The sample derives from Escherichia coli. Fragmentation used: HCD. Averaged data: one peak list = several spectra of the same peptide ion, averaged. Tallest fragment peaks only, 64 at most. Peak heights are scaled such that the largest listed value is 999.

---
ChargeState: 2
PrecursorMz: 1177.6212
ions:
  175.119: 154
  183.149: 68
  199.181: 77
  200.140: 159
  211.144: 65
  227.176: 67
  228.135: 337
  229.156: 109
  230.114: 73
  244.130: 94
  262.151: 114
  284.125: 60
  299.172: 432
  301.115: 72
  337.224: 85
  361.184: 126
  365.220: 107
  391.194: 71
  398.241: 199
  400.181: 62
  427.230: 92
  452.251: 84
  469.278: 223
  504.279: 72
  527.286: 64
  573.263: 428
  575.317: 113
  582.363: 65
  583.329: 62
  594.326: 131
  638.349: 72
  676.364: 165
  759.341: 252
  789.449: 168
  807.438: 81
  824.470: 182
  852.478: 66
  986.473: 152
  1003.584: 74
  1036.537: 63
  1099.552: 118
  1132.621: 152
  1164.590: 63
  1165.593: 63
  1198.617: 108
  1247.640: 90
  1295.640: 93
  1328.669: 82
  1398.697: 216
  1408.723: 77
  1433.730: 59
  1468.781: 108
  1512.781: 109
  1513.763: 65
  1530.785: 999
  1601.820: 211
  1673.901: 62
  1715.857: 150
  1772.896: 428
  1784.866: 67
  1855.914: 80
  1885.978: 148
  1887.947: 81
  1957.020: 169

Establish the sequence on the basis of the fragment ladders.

Charge 2+ and m/z 1177.6212 put the neutral mass of the precursor at 2353.228 Da.

We read the y series from the C-terminus, starting from water plus a proton (19.018):
y1 175.119: +156.101 = R
y2 262.151: +87.032 = S
y3 391.194: +129.043 = E
y4 504.279: +113.085 = L/I
y5 575.317: +71.038 = A
y6 676.364: +101.047 = T
y7 789.449: +113.085 = L/I
y9 1003.584: +214.135 = possibly L/I + T (order not shown)
y10 1132.621: +129.037 = E
y11 1247.640: +115.019 = D
y12 1433.730: +186.090 = W
y13 1530.785: +97.055 = P
y14 1601.820: +71.035 = A
y15 1715.857: +114.037 = N
y16 1772.896: +57.039 = G
y17 1885.978: +113.082 = L/I
y18 1957.020: +71.042 = A
Beyond the last y ion, up to the whole peptide (MH+): 397.22 = a gap of unknown composition

From the N-terminus, the b series, with one proton (1.007) as its origin:
b2 228.135: +227.128 = possibly A + R, or L/I + N, or Q + V (order not shown)
b3 299.172: +71.037 = A
b4 398.241: +99.069 = V
b5 469.278: +71.037 = A
b6 582.363: +113.085 = L/I
b 824.470: +242.107 = possibly E + L/I, or N + Q (order not shown)

Result: <gap 227.128>AVALGNAPWDE<gap 214.135>LTALESR, incomplete where a mass is shown. Leu and Ile weigh the same, so both are written L.

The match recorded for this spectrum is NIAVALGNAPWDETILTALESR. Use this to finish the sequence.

NI accounts for the 227.128 gap (calc. 227.127).
TI accounts for the 214.135 gap (calc. 214.132).
Peptide mass: 2353.228 Da (calculated).

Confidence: confident
Marked peaks: 1530.79 is y13; 299.17 is b3; 1772.90 is y16; 228.14 is b2; 469.28 is b5; 1601.82 is y14; 398.24 is b4; 824.47 is b9; 1957.02 is y18; 789.45 is y7; 676.36 is y6; 200.14 is a2; 175.12 is y1; 1132.62 is y10; 1715.86 is y15; 1885.98 is y17; 262.15 is y2; 575.32 is y5; 1512.78 is y13-H2O; 1247.64 is y11; 452.25 is b5-NH3; 807.44 is b9-NH3; 199.18 is internal-IL-CO; 1003.58 is y9; 504.28 is y4; 391.19 is y3; 227.18 is internal-IL; 1513.76 is y13-NH3; 582.36 is b6; 1433.73 is y12